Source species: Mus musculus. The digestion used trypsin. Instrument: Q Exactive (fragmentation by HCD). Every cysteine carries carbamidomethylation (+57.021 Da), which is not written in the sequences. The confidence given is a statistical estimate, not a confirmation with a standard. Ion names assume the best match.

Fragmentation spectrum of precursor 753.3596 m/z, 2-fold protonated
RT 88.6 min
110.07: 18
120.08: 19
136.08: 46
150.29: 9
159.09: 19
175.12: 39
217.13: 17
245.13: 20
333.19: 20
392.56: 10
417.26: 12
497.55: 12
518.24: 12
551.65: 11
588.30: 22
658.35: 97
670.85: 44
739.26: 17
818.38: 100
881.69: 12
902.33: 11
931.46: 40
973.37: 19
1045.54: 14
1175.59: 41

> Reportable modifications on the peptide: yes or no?
No.

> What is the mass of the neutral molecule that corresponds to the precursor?
Applying (m/z − 1.00728) × 2 yields 1504.705 Da.

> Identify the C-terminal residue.
Arginine, R.

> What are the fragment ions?
mz,ion
818.38,y7+
658.35,y6+
1175.59,y10+
931.46,y8+
175.12,y1+
588.30,y10++
333.19,y3+
245.13,int(PF)
120.08,imm F
217.13,int(PF-CO)

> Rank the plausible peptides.
ENSPFLCPLDASR
Confidence in the match: 99%
Other contenders: none

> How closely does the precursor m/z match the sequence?
The computed m/z is 753.3563; the error is therefore +4.4 ppm.

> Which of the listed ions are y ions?
y1, y3, y6, y7, y8 and y10.

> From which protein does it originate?
Solute carrier family 12 member 4 (Slc12a4, Q9JIS8), residues 45 to 57.